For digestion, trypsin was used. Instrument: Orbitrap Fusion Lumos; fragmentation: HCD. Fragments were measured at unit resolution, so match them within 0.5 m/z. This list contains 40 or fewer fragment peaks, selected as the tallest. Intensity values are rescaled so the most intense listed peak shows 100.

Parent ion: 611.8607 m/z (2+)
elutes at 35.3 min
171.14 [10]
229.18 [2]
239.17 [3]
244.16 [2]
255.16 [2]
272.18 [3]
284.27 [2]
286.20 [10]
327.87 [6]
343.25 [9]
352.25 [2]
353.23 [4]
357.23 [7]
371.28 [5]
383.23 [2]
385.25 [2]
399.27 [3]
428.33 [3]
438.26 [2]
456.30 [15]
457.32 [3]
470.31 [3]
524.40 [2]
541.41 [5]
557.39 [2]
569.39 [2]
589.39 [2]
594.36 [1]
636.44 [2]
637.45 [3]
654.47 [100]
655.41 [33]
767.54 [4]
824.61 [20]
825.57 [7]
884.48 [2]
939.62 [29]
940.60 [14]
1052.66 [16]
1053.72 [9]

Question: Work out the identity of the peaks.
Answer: 272.18 = y2, 343.25 = y3, 557.39 = y5, 654.47 = y6, 327.87 = y6²⁺, 824.61 = y8, 939.62 = y9, 470.31 = y9²⁺, 1052.66 = y10, 171.14 = b2, 284.27 = b3, 399.27 = b4, 569.39 = b6, 636.44 = y6-H2O, 637.45 = y6-NH3, 371.28 = a4, 428.33 = a5, 541.41 = a6, 456.30 = b5 or y4, 655.41 = y6 13C, 825.57 = y8 13C, 940.60 = y9 13C, 1053.72 = y10 13C

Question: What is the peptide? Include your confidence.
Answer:
1) AVIDGIPTIAPR: 99%

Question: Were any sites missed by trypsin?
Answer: None present.

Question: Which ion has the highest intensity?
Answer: The signal at m/z 654.47 corresponds to y6, namely the last 6 residues (PTIAPR), charge 1+.

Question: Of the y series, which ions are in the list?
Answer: y2, y3, y5, y6, y8, y9 and y10.